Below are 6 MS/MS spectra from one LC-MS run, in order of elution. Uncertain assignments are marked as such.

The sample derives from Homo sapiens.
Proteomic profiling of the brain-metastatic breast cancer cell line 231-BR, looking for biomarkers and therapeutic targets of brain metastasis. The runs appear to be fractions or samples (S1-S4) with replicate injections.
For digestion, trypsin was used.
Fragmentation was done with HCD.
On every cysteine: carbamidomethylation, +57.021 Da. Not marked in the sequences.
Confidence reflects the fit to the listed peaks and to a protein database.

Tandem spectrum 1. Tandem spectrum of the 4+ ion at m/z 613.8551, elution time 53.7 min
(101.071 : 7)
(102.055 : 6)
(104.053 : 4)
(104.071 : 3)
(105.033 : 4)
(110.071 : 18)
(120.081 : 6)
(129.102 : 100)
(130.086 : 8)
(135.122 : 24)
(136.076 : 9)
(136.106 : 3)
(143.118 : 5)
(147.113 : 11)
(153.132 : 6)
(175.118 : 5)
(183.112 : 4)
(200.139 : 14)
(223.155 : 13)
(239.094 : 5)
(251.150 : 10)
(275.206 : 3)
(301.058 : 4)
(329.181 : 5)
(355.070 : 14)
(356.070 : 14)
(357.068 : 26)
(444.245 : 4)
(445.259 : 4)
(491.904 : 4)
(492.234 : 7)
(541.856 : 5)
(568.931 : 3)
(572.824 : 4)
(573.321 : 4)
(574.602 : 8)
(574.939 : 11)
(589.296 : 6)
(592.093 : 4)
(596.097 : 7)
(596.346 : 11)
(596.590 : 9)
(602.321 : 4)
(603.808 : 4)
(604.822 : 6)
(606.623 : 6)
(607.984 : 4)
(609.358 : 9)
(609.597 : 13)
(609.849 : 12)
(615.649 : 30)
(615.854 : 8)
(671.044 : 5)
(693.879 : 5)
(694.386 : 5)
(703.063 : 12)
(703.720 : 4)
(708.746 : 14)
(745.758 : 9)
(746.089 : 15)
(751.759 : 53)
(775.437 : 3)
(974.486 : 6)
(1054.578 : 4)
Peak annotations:
| m/z | ion |
|---|---|
| 147.11 | y1 |
| 275.21 | y2 |
| 572.82 | y9²⁺ |
| 693.88 | y11²⁺ |
| 671.04 | y16³⁺ |
| 708.75 | y17³⁺ |
| 751.76 | y18³⁺ |
| 596.10 | y19⁴⁺ |
| 200.14 | b2 |
| 329.18 | b3 |
| 129.10 | y1-H2O |
| 130.09 | y1-NH3 |
| 183.11 | b2-NH3 |
| 609.36 | precursor-H2O⁴⁺ |
| 609.60 | precursor-NH3⁴⁺ |
| 101.07 | Q immonium |
| 102.06 | E immonium |
| 573.32 | y9²⁺ 13C |
| 596.35 | y19⁴⁺ 13C |
| 609.85 | precursor-NH3⁴⁺ 13C |
| 694.39 | y11²⁺ 13C |
Shortlist:
* AKELVRQLQLEAEEQRKQKK, probability 90%
PTMs: none
Monoisotopic mass: 2451.3922 Da
Explained intensity: 46%

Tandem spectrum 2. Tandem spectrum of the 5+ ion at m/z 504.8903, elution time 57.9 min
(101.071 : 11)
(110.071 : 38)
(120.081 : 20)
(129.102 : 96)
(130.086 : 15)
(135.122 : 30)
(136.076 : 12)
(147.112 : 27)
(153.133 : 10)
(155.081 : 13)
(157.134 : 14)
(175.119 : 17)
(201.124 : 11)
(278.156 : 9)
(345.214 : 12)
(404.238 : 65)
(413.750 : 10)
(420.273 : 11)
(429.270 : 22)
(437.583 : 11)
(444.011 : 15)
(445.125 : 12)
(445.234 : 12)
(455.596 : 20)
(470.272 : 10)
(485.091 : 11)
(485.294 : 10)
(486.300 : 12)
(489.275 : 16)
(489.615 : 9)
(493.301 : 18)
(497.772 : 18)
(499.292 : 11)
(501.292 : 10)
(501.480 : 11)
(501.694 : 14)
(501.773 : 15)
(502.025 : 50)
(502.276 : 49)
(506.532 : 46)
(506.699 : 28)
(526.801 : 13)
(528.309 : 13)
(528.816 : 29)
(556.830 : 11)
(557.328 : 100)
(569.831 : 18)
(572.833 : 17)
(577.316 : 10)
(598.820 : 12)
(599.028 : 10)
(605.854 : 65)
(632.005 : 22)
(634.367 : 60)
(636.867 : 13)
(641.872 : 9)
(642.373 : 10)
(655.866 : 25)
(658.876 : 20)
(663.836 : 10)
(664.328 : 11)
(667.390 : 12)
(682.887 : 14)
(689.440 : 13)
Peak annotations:
| m/z | ion |
|---|---|
| 175.12 | y1 |
| 429.27 | y8²⁺ |
| 493.30 | y9²⁺ |
| 528.82 | y10²⁺ |
| 557.33 | y11²⁺ |
| 605.85 | y12²⁺ |
| 404.24 | y12³⁺ |
| 634.37 | y13²⁺ |
| 682.89 | y14²⁺ |
| 455.60 | y14³⁺ |
| 489.28 | y15³⁺ |
| 499.29 | b5 |
| 528.31 | b10²⁺ |
| 655.87 | b13²⁺ |
| 437.58 | b13³⁺ |
| 569.83 | b11-H2O²⁺ |
| 501.29 | precursor-H2O⁵⁺ |
| 501.48 | precursor-NH3⁵⁺ |
| 101.07 | Q immonium |
Shortlist:
* LRATGGNRTKTPGPGAQSALRALAR, probability 90%
PTMs: none
Monoisotopic mass: 2519.4157 Da
Explained intensity: 39%

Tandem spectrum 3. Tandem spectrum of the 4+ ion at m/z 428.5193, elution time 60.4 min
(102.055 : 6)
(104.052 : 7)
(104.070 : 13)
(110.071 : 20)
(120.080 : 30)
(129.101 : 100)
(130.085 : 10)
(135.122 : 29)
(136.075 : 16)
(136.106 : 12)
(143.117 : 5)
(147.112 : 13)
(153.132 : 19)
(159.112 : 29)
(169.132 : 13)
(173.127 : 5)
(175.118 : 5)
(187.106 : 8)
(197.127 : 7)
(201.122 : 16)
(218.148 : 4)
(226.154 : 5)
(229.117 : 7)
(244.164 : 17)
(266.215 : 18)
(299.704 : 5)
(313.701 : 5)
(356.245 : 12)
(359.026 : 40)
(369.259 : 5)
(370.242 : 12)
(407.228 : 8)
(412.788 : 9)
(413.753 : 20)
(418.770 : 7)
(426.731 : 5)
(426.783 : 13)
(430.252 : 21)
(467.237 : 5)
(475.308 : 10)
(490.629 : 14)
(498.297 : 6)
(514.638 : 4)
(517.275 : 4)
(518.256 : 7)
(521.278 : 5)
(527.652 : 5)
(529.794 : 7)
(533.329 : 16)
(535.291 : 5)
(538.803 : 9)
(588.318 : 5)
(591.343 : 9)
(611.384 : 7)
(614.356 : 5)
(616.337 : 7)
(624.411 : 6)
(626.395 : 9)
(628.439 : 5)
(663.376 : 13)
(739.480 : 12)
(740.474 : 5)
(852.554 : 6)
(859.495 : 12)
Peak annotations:
| m/z | ion |
|---|---|
| 147.11 | y1 |
| 244.16 | y2 |
| 407.23 | y3 |
| 535.29 | y4 |
| 663.38 | y5 |
| 859.50 | y7 |
| 430.25 | y7²⁺ |
| 490.63 | y12³⁺ |
| 533.33 | y13³⁺ |
| 626.40 | b5 |
| 313.70 | b5²⁺ |
| 739.48 | b6 |
| 370.24 | b6²⁺ |
| 852.55 | b7 |
| 426.78 | b7²⁺ |
| 475.31 | b8²⁺ |
| 129.10 | y1-H2O |
| 130.09 | y1-NH3 |
| 226.15 | y2-H2O |
| 517.28 | y4-H2O |
| 518.26 | y4-NH3 |
| 369.26 | RVL internal |
| 498.30 | ERVL internal |
| 616.34 | PVKQY internal |
| 102.06 | E immonium |
| 136.08 | Y immonium |
Shortlist:
* LKERVLIPVKQYPK, probability 99%
PTMs: none
Monoisotopic mass: 1710.0556 Da
Explained intensity: 46%

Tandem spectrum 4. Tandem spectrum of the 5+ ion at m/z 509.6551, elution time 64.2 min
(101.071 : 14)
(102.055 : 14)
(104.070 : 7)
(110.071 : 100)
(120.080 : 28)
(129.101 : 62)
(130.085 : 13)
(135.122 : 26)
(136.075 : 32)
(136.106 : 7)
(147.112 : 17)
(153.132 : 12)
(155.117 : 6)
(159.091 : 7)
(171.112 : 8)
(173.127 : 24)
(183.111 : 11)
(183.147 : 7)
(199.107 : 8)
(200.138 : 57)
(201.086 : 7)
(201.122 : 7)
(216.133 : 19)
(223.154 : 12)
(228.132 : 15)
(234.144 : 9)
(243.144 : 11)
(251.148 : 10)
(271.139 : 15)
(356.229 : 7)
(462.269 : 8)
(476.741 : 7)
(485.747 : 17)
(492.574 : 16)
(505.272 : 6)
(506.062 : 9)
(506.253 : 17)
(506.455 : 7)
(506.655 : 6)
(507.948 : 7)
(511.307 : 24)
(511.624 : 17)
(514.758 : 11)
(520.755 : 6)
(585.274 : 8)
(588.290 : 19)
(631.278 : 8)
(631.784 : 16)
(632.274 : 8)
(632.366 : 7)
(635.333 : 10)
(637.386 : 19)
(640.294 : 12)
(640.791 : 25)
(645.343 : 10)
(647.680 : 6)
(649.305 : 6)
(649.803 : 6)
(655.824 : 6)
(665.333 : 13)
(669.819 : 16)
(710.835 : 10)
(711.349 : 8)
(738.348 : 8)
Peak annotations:
| m/z | ion |
|---|---|
| 147.11 | y1 |
| 635.33 | y6 |
| 485.75 | y9²⁺ |
| 506.25 | y13³⁺ |
| 251.15 | b2 |
| 514.76 | b8²⁺ |
| 588.29 | b9²⁺ |
| 669.82 | b10²⁺ |
| 738.35 | b11²⁺ |
| 492.57 | b11³⁺ |
| 129.10 | y1-H2O |
| 130.09 | y1-NH3 |
| 476.74 | y9-H2O²⁺ |
| 223.15 | a2 |
| 102.06 | E immonium |
| 110.07 | H immonium |
| 120.08 | F immonium |
| 136.08 | Y immonium |
Shortlist:
* HIVERYTEFYHVPTHSDASKK, probability 90%
PTMs: none
Monoisotopic mass: 2543.2557 Da
Explained intensity: 43%

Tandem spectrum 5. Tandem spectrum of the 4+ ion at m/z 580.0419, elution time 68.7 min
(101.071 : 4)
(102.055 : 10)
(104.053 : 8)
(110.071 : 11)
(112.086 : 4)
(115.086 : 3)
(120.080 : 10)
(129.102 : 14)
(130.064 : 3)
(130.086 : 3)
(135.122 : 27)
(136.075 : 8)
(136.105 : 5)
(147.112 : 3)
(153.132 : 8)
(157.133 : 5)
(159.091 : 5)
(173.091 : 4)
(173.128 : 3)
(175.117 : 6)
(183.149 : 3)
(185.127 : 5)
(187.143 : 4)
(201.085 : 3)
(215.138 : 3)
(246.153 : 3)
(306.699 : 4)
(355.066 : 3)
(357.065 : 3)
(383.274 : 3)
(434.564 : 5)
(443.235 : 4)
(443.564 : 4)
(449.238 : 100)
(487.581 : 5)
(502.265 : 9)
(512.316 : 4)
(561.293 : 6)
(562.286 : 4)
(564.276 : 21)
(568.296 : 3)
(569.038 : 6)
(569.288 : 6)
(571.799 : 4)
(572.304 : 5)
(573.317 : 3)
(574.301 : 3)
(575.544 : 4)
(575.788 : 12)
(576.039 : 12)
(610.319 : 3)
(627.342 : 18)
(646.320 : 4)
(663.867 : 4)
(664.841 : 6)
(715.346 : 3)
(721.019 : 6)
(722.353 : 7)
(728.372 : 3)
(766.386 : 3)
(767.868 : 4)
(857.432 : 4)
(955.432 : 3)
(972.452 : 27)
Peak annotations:
| m/z | ion |
|---|---|
| 175.12 | y1 |
| 502.27 | y9²⁺ |
| 449.24 | y11³⁺ |
| 487.58 | y12³⁺ |
| 564.28 | y14³⁺ |
| 721.02 | y18³⁺ |
| 383.27 | b3 |
| 512.32 | b4 |
| 627.34 | b5 |
| 857.43 | b7 |
| 972.45 | b8 |
| 571.80 | y10-NH3²⁺ |
| 664.84 | y11-NH3²⁺ |
| 722.35 | y12-NH3²⁺ |
| 610.32 | b5-NH3 |
| 955.43 | b8-NH3 |
| 575.54 | precursor-H2O⁴⁺ |
| 575.79 | precursor-NH3⁴⁺ |
| 101.07 | Q immonium |
| 102.06 | E immonium |
| 112.09 | R-NH3 immonium |
| 159.09 | W immonium |
| 572.30 | y10-NH3²⁺ 13C |
| 576.04 | precursor-NH3⁴⁺ 13C |
Shortlist:
* RLIEDTEDWRPRTGTTQSR, probability 90%
PTMs: none
Monoisotopic mass: 2316.1571 Da
Explained intensity: 57%

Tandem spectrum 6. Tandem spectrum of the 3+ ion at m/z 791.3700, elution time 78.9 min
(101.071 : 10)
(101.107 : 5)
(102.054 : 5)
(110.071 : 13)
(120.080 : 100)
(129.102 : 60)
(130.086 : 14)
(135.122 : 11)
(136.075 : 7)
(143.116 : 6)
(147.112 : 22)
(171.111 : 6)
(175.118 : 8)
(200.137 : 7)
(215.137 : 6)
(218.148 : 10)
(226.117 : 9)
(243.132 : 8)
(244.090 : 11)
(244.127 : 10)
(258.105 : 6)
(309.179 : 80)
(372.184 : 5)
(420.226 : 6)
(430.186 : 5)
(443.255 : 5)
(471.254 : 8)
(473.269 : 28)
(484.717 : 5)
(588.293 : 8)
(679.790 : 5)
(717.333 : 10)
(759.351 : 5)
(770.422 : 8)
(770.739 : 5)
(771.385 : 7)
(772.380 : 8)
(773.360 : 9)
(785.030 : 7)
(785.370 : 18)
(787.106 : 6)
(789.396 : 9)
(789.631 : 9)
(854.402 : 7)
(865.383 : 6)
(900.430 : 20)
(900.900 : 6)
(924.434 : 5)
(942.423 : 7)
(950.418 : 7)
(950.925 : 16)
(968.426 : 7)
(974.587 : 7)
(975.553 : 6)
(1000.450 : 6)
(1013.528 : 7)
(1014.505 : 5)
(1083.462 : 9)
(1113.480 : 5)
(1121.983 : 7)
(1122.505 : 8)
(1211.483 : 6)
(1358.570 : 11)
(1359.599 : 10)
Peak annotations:
| m/z | ion |
|---|---|
| 147.11 | y1 |
| 218.15 | y2 |
| 473.27 | y5 |
| 588.29 | y6 |
| 717.33 | y7 |
| 854.40 | y8 |
| 968.43 | y9 |
| 484.72 | y9²⁺ |
| 1083.46 | y10 |
| 1358.57 | y12 |
| 679.79 | y12²⁺ |
| 950.93 | y17²⁺ |
| 1000.45 | y18²⁺ |
| 1121.98 | y20²⁺ |
| 244.13 | b2 |
| 372.18 | b3 |
| 471.25 | b4 |
| 771.39 | b7 |
| 900.43 | b8 |
| 1013.53 | b9 |
| 759.35 | b13²⁺ |
| 129.10 | y1-H2O |
| 130.09 | y1-NH3 |
| 200.14 | y2-H2O |
| 950.42 | y9-H2O |
| 942.42 | y17-NH3²⁺ |
| 1113.48 | y20-NH3²⁺ |
| 226.12 | b2-H2O |
| 101.11 | a1 |
| 443.26 | a4 |
| 785.03 | precursor-H2O³⁺ |
| 785.37 | precursor-NH3³⁺ |
| 215.14 | EI-CO internal |
| 243.13 | EI internal |
| 244.09 | DQ internal |
| 258.11 | QE internal |
| 430.19 | TAQE internal |
| 101.07 | Q immonium |
| 102.05 | E immonium |
| 110.07 | H immonium |
| 120.08 | F immonium |
Shortlist:
* KDQVTAQEIFQDNHEDGPTAK isolated at M+1, probability 45%
* KDQVTAQ[Deamidated]EIFQDNHEDGPTAK, probability 30%
* KDQVTAQEIFQ[Deamidated]DNHEDGPTAK, probability 10%